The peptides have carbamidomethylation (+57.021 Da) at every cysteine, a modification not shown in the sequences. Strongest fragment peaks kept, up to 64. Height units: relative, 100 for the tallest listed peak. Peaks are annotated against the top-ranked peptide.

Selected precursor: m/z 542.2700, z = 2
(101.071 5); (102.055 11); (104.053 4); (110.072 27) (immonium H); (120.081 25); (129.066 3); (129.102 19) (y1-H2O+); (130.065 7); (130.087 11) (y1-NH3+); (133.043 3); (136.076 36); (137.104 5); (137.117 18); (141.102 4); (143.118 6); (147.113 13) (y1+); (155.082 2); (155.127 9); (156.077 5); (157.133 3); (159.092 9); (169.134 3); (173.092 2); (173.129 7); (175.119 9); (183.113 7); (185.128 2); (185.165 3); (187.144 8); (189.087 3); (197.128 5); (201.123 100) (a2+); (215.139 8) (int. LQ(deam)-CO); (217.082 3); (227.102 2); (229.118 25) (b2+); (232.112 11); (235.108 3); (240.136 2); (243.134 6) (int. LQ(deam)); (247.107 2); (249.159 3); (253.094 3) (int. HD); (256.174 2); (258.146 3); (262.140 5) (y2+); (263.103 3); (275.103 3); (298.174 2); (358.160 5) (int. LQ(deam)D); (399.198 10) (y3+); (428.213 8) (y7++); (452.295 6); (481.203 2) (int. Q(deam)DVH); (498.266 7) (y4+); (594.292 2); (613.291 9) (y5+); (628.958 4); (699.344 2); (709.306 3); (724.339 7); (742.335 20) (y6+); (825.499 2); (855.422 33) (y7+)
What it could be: {"DILQ(deam)DVHDK": "near certain"}
Formula: C46H74N12O18
Mass error: +1.0 ppm
Explained intensity: 54%
Taxon: Homo sapiens
Measured neutral mass: 1082.525 Da

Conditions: In terms of species, the sample is from Homo sapiens. Conditions of this sample: material: formalin-fixed paraffin-embedded tumor tissue; clinical group: diffuse large B-cell lymphoma; mixed: patient tumor and super-SILAC cell line standard; extract: tryptic peptides, strong anion exchange fractionation. Protease used: trypsin. Spectra were acquired by HCD fragmentation.